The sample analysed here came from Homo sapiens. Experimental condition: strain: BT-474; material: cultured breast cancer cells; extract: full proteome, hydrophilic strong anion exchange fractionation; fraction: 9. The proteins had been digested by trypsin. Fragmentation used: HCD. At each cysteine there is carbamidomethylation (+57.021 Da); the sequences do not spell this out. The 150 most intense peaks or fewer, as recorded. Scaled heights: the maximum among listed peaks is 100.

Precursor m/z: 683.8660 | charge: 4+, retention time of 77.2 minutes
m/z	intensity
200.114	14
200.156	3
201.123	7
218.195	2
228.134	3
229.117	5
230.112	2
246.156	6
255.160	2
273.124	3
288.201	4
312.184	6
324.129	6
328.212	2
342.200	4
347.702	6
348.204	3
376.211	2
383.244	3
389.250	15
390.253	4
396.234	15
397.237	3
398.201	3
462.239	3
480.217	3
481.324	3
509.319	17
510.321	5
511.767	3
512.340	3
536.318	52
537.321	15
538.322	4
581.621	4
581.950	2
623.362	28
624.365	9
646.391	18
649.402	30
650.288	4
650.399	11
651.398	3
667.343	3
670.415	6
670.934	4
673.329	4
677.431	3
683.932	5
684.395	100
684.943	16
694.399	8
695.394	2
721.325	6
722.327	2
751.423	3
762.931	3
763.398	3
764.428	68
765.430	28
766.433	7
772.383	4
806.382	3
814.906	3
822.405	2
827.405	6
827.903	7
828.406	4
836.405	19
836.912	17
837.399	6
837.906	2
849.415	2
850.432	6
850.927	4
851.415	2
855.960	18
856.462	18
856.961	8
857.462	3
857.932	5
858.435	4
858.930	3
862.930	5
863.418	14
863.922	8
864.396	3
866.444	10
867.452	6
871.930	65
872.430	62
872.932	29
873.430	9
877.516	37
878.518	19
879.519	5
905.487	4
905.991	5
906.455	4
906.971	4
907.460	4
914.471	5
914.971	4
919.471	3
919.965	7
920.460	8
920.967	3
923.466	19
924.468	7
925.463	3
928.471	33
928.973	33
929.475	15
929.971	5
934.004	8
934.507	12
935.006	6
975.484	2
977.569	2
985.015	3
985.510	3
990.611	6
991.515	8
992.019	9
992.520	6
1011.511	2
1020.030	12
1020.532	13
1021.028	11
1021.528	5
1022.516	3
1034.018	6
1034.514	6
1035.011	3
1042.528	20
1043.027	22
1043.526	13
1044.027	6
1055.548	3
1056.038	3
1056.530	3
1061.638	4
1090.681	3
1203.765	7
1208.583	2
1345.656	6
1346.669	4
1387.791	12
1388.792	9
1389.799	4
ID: (carb)-RPVINAGDGVGEHPTQALLDIFTIR [99%]
Modifications: carbamylation on the N-terminus
Calculated monoisotopic mass: 2731.4406 Da
Explained intensity: 79%
Source protein: Multifunctional protein CAD (CAD, P27708)
Species: Homo sapiens
Neutral mass: 2731.435 Da
Residues whose order the peaks leave open: P2-V3, G11-E12, P14-T15, I24-R25
Peak labels:
mz,ion
288.201,y2+
389.250,y3+
536.318,y4+
649.402,y5+
764.428,y6+
877.516,y7+
1061.638,y9+
1387.791,y12+
762.931,y13++
855.960,y15++
905.487,y16++
934.004,y17++
991.515,y18++
1020.030,y19++
1055.548,y20++
200.114,b1+
396.234,b3+
509.319,b4+
255.160,b4++
623.362,b5+
312.184,b5++
694.399,b6+
347.702,b6++
751.423,b7+
376.211,b7++
866.444,b8+
923.466,b9+
462.239,b9++
511.767,b10++
1345.656,b13+
673.329,b13++
772.383,b15++
836.405,b16++
871.930,b17++
581.621,b17+++
928.471,b18++
985.015,b19++
1042.528,b20++
1011.511,y19-NH3++
246.156,b4-H2O++
849.415,b8-NH3+
827.405,b16-H2O++
827.903,b16-NH3++
862.930,b17-H2O++
863.418,b17-NH3++
919.471,b18-H2O++
919.965,b18-NH3++
1034.018,b20-NH3++
481.324,a4+
201.123,internal LD-CO
228.134,internal IN
229.117,internal LD
230.112,internal TQ
324.129,internal GEH
342.200,internal LLD
398.201,internal PTQA
348.204,b6++ M+1
390.253,y3+ M+1
397.237,b3+ M+1
510.321,b4+ M+1
537.321,y4+ M+1
538.322,y4+ M+2
581.950,b17+++ M+1
624.365,b5+ M+1
765.430,y6+ M+1
766.433,y6+ M+2
828.406,b16-NH3++ M+1
836.912,b16++ M+1
856.462,y15++ M+1
856.961,y15++ M+2
857.462,y15++ M+3
863.922,b17-NH3++ M+1
867.452,b8+ M+1
872.430,b17++ M+1
872.932,b17++ M+2
873.430,b17++ M+3
878.518,y7+ M+1
879.519,y7+ M+2
905.991,y16++ M+1
920.460,b18-NH3++ M+1
920.967,b18-NH3++ M+2
924.468,b9+ M+1
925.463,b9+ M+2
928.973,b18++ M+1
929.475,b18++ M+2
929.971,b18++ M+3
934.507,y17++ M+1
935.006,y17++ M+2
985.510,b19++ M+1
992.019,y18++ M+1
992.520,y18++ M+2
1020.532,y19++ M+1
1021.028,y19++ M+2
1021.528,y19++ M+3
1034.514,b20-NH3++ M+1
1035.011,b20-NH3++ M+2
1043.027,b20++ M+1
1043.526,b20++ M+2
1044.027,b20++ M+3
1346.669,b13+ M+1
1388.792,y12+ M+1
1389.799,y12+ M+2